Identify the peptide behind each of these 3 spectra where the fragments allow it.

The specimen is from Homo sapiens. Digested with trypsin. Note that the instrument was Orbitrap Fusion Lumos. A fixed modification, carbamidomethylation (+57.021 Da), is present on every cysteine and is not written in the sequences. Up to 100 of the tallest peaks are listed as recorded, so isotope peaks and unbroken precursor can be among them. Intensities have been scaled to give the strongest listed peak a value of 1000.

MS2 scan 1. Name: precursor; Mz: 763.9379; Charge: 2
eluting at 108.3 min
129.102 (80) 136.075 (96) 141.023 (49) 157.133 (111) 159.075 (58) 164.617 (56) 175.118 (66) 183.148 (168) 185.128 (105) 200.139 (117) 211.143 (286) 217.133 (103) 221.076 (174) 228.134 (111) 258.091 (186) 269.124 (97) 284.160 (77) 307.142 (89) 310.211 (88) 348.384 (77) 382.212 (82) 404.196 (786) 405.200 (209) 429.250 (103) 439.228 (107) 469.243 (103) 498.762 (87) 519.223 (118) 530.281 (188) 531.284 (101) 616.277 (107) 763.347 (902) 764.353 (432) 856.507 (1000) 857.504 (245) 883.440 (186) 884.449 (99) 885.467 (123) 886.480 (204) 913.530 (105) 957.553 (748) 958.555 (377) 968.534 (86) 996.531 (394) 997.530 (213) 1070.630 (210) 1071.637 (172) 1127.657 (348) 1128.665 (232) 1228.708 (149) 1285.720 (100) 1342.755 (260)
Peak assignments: 157.133 = a2; 159.075 = int GT; 175.118 = y1; 185.128 = b2; 200.139 = int QV-CO; 228.134 = int QV; 382.212 = b5-H2O; 439.228 = b6-H2O; 856.507 = y7; 857.504 = y7 13C; 957.553 = y8; 958.555 = y8 13C; 1070.630 = y9; 1071.637 = y9 13C; 1127.657 = y10; 1128.665 = y10 13C; 1228.708 = y11; 1285.720 = y12; 1342.755 = y13
Candidates:
- IAGGTGITPMLQVIR [99%]

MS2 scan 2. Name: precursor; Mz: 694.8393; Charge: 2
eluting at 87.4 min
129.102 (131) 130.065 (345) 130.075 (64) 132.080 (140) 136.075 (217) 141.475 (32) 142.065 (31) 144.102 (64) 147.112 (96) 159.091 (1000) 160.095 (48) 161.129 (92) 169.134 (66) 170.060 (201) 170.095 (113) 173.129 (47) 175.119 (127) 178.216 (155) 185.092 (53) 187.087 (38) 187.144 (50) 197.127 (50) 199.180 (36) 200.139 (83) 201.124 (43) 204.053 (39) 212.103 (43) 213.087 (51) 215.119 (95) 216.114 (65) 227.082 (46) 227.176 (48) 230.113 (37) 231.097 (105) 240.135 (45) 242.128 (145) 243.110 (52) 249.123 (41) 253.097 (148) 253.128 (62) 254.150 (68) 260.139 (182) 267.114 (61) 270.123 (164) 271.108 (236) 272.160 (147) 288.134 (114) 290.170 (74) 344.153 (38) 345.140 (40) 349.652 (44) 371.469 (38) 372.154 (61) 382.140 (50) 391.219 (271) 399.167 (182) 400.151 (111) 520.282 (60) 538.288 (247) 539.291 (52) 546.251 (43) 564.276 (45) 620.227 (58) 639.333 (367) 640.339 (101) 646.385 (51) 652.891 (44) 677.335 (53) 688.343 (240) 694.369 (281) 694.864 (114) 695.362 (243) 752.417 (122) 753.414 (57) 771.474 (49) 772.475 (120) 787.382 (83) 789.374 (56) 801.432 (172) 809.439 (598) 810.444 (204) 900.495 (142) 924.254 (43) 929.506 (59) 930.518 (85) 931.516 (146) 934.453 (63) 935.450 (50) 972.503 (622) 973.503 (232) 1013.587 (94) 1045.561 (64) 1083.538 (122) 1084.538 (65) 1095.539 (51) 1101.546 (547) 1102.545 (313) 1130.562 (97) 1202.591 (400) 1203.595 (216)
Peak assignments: 129.102 = y1-H2O; 136.075 = Y immonium; 147.112 = y1; 159.091 = W immonium; 160.095 = W immonium 13C; 213.087 = int TE-H2O; 231.097 = int TE; 249.123 = int TF; 260.139 = a2; 270.123 = b2-H2O; 272.160 = y2-H2O; 288.134 = b2; 290.170 = y2; 391.219 = y3; 399.167 = b3-H2O; 538.288 = y4; 539.291 = y4 13C; 639.333 = y5; 640.339 = y5 13C; 752.417 = y6; 753.414 = y6 13C; 809.439 = y7; 810.444 = y7 13C; 972.503 = y8; 973.503 = y8 13C; 1083.538 = y9-H2O; 1084.538 = y9-H2O 13C; 1101.546 = y9; 1102.545 = y9 13C; 1202.591 = y10; 1203.595 = y10 13C
Candidates:
- WTEYGLTFTE[+14.0157]K [90%]

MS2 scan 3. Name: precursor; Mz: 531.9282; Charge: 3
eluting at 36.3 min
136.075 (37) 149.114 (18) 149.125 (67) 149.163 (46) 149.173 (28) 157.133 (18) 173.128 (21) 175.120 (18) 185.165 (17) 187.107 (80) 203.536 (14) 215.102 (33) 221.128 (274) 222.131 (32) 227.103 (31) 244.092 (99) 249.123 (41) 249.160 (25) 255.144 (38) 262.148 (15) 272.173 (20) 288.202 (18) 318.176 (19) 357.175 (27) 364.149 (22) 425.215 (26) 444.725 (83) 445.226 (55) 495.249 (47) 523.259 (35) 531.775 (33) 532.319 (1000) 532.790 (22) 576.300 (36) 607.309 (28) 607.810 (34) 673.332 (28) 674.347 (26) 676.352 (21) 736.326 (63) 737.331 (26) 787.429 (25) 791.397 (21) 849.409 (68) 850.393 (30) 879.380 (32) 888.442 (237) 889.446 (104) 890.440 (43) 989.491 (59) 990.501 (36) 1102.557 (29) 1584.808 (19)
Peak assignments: 175.120 = y1; 221.128 = a2; 222.131 = a2 13C; 227.103 = int PE; 244.092 = int DQ; 249.123 = b2; 318.176 = y2; 357.175 = int DQL; 364.149 = b3; 444.725 = y7++; 445.226 = y7++ 13C; 495.249 = y8++; 607.309 = y10-NH3++; 607.810 = y10-NH3++ 13C; 673.332 = y11++; 791.397 = y6; 888.442 = y7; 889.446 = y7 13C; 989.491 = y8; 990.501 = y8 13C
Candidates:
- TFDQLTPEESKE[+14.0157]R [75%]